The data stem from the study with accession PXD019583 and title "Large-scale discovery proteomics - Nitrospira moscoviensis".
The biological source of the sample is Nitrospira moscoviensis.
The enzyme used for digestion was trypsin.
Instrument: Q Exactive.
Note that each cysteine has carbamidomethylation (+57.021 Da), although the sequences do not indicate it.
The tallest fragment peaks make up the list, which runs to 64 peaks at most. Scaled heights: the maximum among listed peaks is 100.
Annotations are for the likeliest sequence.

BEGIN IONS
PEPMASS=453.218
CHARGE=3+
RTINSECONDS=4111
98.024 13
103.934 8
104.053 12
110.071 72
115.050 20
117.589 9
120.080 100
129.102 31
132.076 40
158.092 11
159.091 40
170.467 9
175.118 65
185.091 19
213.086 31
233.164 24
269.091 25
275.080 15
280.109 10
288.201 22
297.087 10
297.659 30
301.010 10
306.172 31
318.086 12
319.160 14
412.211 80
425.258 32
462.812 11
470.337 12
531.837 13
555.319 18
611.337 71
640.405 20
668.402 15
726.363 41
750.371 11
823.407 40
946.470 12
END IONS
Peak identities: 175.118: y1, 288.201: y2, 425.258: y3, 611.337: y4, 306.172: y4^2, 726.363: y5, 412.211: y6^2, 275.080: b2, 158.092: y1-17, 297.659: y4-17^2, 185.091: PD-28 internal, 213.086: PD internal, 110.071: immonium H, 120.080: immonium F, 159.091: immonium W
Sequence: NCFLPDWHLR - very high
Backbone bonds with an ion: 7 of 9; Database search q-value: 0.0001; Species: Nitrospira moscoviensis